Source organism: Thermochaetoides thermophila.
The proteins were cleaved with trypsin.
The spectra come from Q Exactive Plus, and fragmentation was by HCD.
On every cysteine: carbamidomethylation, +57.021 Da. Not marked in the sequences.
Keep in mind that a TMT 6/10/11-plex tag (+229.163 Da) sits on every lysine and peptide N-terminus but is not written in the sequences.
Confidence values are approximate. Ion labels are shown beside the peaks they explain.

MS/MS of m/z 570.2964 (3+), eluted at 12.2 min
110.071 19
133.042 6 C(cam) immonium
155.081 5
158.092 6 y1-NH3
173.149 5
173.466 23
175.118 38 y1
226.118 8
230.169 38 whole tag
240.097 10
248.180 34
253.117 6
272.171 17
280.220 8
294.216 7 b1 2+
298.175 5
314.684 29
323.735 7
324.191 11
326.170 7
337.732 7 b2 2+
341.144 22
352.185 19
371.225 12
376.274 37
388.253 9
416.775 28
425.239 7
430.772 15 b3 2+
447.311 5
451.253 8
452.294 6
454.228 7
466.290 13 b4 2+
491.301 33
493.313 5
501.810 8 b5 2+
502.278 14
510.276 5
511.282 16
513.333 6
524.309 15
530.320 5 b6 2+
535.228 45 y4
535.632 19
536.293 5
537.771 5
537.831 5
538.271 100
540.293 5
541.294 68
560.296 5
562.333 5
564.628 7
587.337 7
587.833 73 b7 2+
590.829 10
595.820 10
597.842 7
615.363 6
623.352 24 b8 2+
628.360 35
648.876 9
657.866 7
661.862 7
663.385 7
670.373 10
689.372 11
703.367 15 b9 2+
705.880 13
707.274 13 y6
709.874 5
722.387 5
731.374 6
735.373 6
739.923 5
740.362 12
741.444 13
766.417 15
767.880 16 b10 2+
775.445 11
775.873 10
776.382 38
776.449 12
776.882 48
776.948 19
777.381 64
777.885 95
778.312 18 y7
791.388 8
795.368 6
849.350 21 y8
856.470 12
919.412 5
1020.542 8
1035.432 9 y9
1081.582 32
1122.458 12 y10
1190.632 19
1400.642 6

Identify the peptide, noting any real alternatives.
{"KSWAAGDACQ(deam)R": "very strong"}